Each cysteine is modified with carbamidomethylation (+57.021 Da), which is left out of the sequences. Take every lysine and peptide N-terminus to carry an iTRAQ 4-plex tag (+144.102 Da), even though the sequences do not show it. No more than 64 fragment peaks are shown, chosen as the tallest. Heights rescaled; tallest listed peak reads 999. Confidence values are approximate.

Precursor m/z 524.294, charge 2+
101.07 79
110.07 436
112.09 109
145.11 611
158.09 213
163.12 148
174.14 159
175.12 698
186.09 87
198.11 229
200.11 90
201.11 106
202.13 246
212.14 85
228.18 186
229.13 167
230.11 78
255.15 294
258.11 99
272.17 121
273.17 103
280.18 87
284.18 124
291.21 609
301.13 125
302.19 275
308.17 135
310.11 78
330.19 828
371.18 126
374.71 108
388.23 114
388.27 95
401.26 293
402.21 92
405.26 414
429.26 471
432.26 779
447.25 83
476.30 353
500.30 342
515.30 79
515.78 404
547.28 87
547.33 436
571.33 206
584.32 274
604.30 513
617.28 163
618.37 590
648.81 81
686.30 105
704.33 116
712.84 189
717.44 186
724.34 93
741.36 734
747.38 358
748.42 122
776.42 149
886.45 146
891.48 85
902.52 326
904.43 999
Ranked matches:
  RYPSQPR - strong, 90%
PTMs: only the fixed ones | Chemical formula: C43[13C]3H74N15[15N]O12 | Intensity explained: 22% | Protein: Alpha-N-acetylglucosaminidase (Naglu, O88325) | Species: Mus musculus | Residues whose order the peaks leave open: P3-Q5
Peaks accounted for: Imm-Q 101.07, Imm-R-NH3 112.09, cleaved tag 145.11, y1-NH3 158.09, y1 175.12, y2-NH3 255.15, y2 272.17, b2-NH3 447.25, prec-NH3++ 515.78, y5 584.32, y6 747.38, a5 748.42, b5 776.42

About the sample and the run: Origin (species): Mus musculus. The digest was prepared with trypsin. Acquired on Q Exactive.